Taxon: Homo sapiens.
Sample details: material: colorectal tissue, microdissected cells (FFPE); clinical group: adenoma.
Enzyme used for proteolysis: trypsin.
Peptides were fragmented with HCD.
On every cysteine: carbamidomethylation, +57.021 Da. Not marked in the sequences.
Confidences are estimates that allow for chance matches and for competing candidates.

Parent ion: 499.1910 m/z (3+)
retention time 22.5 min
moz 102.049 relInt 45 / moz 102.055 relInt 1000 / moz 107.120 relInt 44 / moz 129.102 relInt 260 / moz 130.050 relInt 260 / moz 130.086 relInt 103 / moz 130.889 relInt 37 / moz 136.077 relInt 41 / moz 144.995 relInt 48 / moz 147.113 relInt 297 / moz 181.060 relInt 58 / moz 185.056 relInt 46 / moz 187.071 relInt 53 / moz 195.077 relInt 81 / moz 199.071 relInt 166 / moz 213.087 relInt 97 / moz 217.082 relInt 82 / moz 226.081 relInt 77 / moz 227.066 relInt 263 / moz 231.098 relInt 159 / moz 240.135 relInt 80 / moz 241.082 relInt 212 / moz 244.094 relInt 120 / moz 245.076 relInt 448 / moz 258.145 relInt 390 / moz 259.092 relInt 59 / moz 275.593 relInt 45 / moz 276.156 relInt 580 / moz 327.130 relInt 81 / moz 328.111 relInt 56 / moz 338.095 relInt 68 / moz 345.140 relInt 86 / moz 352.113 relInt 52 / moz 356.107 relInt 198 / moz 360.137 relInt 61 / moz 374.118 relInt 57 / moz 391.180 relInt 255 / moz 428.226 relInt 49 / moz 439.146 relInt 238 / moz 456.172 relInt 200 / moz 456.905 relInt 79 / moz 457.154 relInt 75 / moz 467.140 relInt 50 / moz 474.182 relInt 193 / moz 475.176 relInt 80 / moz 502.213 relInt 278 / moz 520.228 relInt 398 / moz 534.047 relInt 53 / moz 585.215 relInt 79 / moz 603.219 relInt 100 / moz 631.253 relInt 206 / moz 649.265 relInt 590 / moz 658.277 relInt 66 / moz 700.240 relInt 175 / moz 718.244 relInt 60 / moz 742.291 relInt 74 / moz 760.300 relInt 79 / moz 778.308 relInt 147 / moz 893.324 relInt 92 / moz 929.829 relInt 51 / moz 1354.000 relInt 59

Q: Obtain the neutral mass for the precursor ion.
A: 1494.551 Da. Working: subtract the proton mass 1.00728 from the m/z, then multiply by 3.

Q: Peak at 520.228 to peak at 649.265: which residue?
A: Spacing 129.037 -> glutamate (E), residue mass 129.043.

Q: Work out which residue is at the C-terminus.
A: K (lysine).

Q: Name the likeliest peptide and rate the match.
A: QDTEEDEEEDEK
Est. probability: 99%

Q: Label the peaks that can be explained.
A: 102.055 immonium E, 649.265 y5, 276.156 y2, 245.076 internal ED, 520.228 y4, 258.145 y2-18, 147.113 y1, 502.213 y4-18, 227.066 b2-17, 129.102 y1-18, 391.180 y3, 241.082 internal EE-18, 631.253 y5-18, 456.172 b4-18, 356.107 internal EED-18, 474.182 b4, 700.240 b6-18, 199.071 internal DT-18, 231.098 internal TE, 778.308 y6, 244.094 b2, 130.086 y1-17, 603.219 b5, 213.087 internal TE-18, 893.324 y7, 345.140 b3, 217.082 internal DT, 327.130 b3-18, 585.215 b5-18, 760.300 y6-18, 226.081 b2-18, 457.154 b4-17, 360.137 internal TEE, 718.244 b6, 259.092 internal EE, 374.118 internal EED, 328.111 b3-17

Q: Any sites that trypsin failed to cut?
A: There are none.